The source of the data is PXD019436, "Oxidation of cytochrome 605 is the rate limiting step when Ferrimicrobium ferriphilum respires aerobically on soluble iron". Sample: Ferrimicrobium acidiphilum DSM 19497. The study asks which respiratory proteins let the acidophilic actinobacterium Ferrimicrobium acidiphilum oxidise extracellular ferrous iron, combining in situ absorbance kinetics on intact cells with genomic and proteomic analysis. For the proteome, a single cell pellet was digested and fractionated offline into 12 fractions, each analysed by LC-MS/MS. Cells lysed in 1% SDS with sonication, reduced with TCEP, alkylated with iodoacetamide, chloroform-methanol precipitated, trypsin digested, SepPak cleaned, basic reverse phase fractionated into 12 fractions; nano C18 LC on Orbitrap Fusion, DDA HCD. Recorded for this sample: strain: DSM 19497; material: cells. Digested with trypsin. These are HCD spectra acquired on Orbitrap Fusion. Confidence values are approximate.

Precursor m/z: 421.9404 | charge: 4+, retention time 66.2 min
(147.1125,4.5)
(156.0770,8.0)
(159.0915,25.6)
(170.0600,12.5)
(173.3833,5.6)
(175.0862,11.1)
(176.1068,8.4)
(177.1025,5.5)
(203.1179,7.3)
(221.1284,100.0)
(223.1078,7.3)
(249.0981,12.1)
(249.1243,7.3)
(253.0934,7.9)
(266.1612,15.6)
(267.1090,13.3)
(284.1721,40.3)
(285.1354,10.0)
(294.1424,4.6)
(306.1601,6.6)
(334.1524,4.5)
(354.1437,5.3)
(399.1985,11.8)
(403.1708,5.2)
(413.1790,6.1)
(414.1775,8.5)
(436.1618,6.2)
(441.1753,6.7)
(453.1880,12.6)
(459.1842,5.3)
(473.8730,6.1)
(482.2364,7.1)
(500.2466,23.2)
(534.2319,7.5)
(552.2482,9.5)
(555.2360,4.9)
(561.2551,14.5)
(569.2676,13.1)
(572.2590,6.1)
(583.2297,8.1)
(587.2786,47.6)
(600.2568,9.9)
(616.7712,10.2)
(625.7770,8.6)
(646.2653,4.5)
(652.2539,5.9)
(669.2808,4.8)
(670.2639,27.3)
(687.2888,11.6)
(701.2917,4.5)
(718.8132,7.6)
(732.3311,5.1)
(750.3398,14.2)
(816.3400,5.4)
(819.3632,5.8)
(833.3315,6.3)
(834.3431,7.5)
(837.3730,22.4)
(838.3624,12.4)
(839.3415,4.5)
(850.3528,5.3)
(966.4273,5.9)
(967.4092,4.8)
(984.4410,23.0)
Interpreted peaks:
147.1125	y1 +K
284.1721	y2 +H
399.1985	y3 +D
500.2466	y4 +T
587.2786	y5 +S
294.1424	y5++
750.3398	y6 +Y
837.3730	y7 +S
984.4410	y8 +F
561.2551	y9++ +H
625.7770	y10++ +E
718.8132	y11++ +W
249.1243	b2 +TF
266.1612	y2-H2O
482.2364	y4-H2O
569.2676	y5-H2O
285.1354	y5-H2O++
732.3311	y6-H2O
819.3632	y7-H2O
966.4273	y8-H2O
967.4092	y8-NH3
552.2482	y9-H2O++
616.7712	y10-H2O++
221.1284	a2
249.0981	internal EH-H2O
253.0934	internal DH
267.1090	internal EH
306.1601	internal FW-CO
334.1524	internal FW
414.1775	internal EHF
441.1753	internal STDH
453.1880	internal WEH
600.2568	internal FWEH
159.0915	imm. W
Candidates:
* TFWEHFSYSTDHK, probability 0.99
Calculated monoisotopic mass: 1683.7318 Da; Cleavages seen: 11 of 12; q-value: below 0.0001; From protein: Cytochrome c oxidase subunit 1 (ctaD2, A0A0D8FS82); Observed mass: 1683.732 Da; Order taken from the database: T1-F2